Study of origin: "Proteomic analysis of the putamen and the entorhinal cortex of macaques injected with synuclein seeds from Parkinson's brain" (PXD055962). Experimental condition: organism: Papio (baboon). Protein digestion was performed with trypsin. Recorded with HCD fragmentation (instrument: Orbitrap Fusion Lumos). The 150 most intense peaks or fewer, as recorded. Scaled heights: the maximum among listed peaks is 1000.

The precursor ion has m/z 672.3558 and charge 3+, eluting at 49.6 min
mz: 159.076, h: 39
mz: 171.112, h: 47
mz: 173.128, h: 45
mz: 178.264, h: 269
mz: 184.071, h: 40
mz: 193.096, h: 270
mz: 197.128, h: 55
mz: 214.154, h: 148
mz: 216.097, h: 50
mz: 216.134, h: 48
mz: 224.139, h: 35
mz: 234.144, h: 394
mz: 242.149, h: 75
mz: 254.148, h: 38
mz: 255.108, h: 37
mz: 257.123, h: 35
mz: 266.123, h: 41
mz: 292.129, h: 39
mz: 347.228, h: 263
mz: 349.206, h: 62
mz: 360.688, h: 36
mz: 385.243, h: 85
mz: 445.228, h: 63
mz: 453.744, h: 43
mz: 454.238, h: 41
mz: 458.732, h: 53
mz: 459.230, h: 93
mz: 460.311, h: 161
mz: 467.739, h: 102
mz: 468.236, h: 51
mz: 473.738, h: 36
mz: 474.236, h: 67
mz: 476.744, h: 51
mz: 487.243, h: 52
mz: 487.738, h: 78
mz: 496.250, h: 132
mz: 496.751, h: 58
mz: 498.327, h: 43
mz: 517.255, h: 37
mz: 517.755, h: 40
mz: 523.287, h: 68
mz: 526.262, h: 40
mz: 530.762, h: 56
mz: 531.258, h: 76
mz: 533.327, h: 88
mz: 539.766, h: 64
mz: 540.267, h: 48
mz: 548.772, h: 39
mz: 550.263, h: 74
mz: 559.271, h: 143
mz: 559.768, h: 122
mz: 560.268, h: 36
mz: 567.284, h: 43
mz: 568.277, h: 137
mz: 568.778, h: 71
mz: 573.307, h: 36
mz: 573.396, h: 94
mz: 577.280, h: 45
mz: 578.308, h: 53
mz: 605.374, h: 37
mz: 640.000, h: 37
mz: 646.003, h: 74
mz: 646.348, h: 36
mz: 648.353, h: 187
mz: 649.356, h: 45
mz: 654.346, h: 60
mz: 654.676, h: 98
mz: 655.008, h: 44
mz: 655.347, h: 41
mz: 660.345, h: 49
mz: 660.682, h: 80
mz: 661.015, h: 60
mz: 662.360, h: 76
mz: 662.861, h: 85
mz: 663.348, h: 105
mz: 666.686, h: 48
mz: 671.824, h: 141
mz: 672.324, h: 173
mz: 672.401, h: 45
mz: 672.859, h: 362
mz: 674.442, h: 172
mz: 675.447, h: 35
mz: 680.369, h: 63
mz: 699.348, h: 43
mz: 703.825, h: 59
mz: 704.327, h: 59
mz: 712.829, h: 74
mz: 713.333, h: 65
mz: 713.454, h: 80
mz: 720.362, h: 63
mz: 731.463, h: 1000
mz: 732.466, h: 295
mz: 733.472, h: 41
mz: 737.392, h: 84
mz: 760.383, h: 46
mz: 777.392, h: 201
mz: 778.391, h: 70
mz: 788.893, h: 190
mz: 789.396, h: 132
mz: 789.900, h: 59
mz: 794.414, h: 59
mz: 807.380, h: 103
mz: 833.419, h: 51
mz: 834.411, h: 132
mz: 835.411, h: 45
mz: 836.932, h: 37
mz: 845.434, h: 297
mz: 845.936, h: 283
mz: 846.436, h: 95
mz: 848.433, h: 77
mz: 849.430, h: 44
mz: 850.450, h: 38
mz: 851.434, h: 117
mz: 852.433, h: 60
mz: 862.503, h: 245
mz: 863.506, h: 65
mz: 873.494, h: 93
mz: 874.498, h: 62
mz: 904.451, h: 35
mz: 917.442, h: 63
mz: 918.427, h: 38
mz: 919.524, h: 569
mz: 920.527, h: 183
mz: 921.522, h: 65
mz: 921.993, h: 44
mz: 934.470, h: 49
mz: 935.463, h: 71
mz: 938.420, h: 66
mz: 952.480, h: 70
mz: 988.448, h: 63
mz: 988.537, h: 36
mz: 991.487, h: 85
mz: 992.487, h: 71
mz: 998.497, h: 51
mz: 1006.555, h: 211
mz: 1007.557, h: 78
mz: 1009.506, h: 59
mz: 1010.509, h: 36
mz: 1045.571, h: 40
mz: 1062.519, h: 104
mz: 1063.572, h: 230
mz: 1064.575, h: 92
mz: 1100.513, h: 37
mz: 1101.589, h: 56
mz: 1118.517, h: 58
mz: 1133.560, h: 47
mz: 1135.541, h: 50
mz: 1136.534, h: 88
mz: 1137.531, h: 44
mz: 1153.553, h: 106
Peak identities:
648.353 y12²⁺
663.348 b6
720.362 b7
777.392 b8
834.411 b9
935.463 b10
917.442 b10-H2O
666.686 prec-NH3³⁺
778.391 b8 iso1
835.411 b9 iso1
Sequence: YVVVDSGGGTVDLTVHQIR (fairly confident, 90%)
Formula: C88H143N25O29; Error: -1.4 ppm; Intensity explained: 7%; Bond coverage: 5 of 18; Precursor neutral mass: 2014.046 Da; Order taken from the database: Y1-S6, V11-R19